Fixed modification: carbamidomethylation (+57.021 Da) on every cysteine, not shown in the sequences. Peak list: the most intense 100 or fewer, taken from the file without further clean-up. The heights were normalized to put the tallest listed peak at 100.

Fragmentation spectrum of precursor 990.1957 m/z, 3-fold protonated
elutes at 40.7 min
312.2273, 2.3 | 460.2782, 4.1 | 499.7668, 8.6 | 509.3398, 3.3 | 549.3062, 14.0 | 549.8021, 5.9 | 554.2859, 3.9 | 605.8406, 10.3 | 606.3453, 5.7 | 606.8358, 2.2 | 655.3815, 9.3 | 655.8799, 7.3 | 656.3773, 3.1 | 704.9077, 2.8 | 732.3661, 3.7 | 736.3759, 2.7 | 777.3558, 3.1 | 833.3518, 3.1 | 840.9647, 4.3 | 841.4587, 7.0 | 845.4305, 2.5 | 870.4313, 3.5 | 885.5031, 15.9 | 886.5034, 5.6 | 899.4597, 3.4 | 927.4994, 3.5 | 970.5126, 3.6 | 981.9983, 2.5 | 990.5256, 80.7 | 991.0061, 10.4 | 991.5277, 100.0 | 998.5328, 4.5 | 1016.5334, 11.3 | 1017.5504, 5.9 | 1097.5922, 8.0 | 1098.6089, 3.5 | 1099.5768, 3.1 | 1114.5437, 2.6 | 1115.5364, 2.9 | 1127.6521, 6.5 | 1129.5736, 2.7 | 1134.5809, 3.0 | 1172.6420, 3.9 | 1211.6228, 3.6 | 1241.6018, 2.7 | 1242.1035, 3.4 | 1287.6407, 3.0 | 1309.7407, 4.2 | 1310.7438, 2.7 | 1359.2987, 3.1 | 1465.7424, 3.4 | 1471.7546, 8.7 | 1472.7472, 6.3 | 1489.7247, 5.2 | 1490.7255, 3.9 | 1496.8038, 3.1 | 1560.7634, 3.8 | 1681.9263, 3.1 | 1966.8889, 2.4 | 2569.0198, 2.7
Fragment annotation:
  460.28 y4
  885.50 y8
  1016.53 y9 +M
  1172.64 y11 +GV
  1287.64 y12 +D
  1489.72 y14 +SD
  1560.76 y15 +A
  899.46 b9
  998.53 b10 +V
  499.77 b10 2+
  1097.59 b11 +V
  549.31 b11 2+
  605.84 b12 2+ +L
  1309.74 b13 +V
  655.38 b13 2+
  704.91 b14 2+ +V
  1681.93 b17 +ASD
  841.46 b17 2+
  927.50 b19 2+ +DG
  1098.61 y10-NH3
  312.23 IVV internal
  606.35 b12 2+ isotope
  655.88 b13 2+ isotope
  656.38 b13 2+ 2nd isotope
  886.50 y8 isotope
  1310.74 b13 isotope
  1490.73 y14 isotope
Suggested sequence: ARGADVTDIVVLVVASDDGVMPQTVEAIK [fairly confident, 90%]
Mods: none; Formula: C128H218N34O44S; Theoretical neutral mass: 2967.5587 Da; Explained intensity: 35%; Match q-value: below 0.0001; Species: Myxococcus xanthus; Residues the ladder does not order: A1-I9, S16-D17, P22-V25, E26-K29

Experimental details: Sampled organism(s): Myxococcus xanthus DK 1622. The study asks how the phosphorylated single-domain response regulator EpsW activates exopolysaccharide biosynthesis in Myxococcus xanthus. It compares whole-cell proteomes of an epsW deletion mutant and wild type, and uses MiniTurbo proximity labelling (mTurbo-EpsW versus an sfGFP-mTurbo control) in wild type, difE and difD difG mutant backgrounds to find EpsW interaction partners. Recorded for this sample: strain: DK1622 background; material: cells. Protease used: trypsin. The fragmentation method was HCD, and the measurements were made on Orbitrap Exploris 480.